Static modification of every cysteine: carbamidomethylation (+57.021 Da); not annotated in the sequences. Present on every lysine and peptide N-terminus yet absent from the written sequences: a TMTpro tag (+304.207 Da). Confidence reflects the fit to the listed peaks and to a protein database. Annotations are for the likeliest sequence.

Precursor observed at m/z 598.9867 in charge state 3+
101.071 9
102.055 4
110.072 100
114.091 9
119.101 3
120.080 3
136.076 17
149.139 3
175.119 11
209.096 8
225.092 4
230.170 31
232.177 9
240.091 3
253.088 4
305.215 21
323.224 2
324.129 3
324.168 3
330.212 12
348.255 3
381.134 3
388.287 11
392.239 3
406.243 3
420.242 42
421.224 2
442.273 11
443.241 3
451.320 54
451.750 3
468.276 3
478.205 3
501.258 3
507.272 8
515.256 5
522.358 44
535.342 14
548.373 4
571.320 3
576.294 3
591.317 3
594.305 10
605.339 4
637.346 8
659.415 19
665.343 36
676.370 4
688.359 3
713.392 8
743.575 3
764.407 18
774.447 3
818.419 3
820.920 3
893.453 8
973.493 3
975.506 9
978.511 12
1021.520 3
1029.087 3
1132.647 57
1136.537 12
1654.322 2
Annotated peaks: 110.072 -> Imm-H; 451.320 -> y1; 522.358 -> y2; 420.242 -> b1; 665.343 -> b4; 305.215 -> tag ion; 659.415 -> y3; 764.407 -> b5; 1136.537 -> b8; 330.212 -> y3^2; 594.305 -> b3; 101.071 -> Imm-Q; 893.453 -> b6; 507.272 -> b2; 637.346 -> a4; 102.055 -> Imm-E; 576.294 -> b3-18; 443.241 -> y5-17^2; 324.129 -> int DHA; 451.750 -> y5^2; 1021.520 -> b7; 774.447 -> y4; 688.359 -> y10^2
Candidate: N[+0.9840]SSAVEQDHAK
ID confidence: 99%
Modified residues: deamidation on N1
Elemental formula: C63[13C]14H125N17[15N]4O27
Theoretical neutral mass: 1793.9405 Da
Mass error: -1.2 ppm
Matched intensity: 59%
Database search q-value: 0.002
From protein: CDKN2A-interacting protein (CDKN2AIP, Q9NXV6)
Residues: 150-160
Organism: Homo sapiens
Observed mass: 1793.938 Da

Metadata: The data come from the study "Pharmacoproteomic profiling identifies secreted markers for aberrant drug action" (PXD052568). Taxon: Homo sapiens. The study profiled the effects of 46 drugs and 8 tool compounds with different levels of liver-injury concern on the secretome of HepaRG hepatocyte-like cells, using TMT-based proteomics. Intracellular thermal proteome profiling was used to link dysregulated mechanisms to extracellular markers. Experimental condition: strain: HepaRG. Proteins were subjected to digestion with trypsin.